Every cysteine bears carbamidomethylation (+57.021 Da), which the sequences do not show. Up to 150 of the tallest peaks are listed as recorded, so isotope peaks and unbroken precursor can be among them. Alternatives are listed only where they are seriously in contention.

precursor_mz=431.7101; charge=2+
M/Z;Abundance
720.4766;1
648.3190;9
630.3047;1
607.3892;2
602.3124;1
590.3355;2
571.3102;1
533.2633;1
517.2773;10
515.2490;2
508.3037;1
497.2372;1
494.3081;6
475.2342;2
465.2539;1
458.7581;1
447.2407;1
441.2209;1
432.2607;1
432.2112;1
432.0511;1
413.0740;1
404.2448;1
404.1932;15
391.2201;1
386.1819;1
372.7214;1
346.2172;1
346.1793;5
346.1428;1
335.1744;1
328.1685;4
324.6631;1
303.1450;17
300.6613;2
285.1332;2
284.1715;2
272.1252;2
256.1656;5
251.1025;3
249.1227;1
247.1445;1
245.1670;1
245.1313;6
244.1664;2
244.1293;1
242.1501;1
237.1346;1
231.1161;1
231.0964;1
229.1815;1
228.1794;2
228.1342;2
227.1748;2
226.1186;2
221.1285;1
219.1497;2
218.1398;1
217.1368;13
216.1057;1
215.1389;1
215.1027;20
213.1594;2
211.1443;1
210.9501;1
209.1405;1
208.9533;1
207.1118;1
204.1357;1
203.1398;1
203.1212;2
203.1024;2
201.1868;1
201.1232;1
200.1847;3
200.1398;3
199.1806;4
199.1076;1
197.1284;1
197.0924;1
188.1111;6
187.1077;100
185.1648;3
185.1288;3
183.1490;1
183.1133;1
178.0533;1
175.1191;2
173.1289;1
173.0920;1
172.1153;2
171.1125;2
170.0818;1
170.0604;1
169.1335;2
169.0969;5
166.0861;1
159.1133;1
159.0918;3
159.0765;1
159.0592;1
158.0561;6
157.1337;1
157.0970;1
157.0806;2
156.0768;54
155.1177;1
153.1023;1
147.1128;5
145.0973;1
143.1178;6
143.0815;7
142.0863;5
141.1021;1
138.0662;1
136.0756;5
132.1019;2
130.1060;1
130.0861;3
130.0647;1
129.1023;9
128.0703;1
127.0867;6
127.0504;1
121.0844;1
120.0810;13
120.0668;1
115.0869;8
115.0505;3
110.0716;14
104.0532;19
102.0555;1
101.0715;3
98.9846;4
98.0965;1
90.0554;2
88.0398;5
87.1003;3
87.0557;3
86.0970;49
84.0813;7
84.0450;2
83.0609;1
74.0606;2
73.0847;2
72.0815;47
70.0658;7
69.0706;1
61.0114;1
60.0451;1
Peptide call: DVMITFH
Confidence: 90%
Molecular formula: C39H59N9O11S; Bond coverage: 5 of 6; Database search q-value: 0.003; Specificity: one end was not made by the enzyme
Fragment matches: 72.0815 -> imm(V), 73.0847 -> imm(V) iso1, 74.0606 -> imm(T), 86.0970 -> imm(L/I), 87.1003 -> imm(L/I) iso1, 88.0398 -> a1, 104.0532 -> imm(M), 110.0716 -> imm(H), 120.0810 -> imm(F), 121.0844 -> imm(F) iso1, 138.0662 -> y1-H2O, 156.0768 -> y1, 157.0806 -> y1 iso1, 187.1077 -> a2, 188.1111 -> a2 iso1, 197.0924 -> b2-H2O, 197.1284 -> internal IT-H2O, 203.1212 -> internal VM-CO, 215.1027 -> b2, 215.1389 -> internal IT, 216.1057 -> b2 iso1, 217.1368 -> internal MI-CO, 218.1398 -> internal MI-CO iso1, 221.1285 -> internal TF-CO, 231.1161 -> internal VM, 245.1313 -> internal MI, 249.1227 -> internal TF, 285.1332 -> y2-H2O, 303.1450 -> y2, 324.6631 -> y5^2, 328.1685 -> internal MIT-H2O, 346.1428 -> b3, 346.1793 -> internal MIT, 386.1819 -> y3-H2O, 404.1932 -> y3, 441.2209 -> b4-H2O, 517.2773 -> y4, 630.3047 -> y5-H2O, 648.3190 -> y5

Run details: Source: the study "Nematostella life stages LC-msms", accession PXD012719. The sample was prepared from Nematostella vectensis. Cleavage enzyme: trypsin. Mass spectrometer: Q Exactive. Where isotope peaks gave a fragment's charge, it was converted to its singly charged m/z.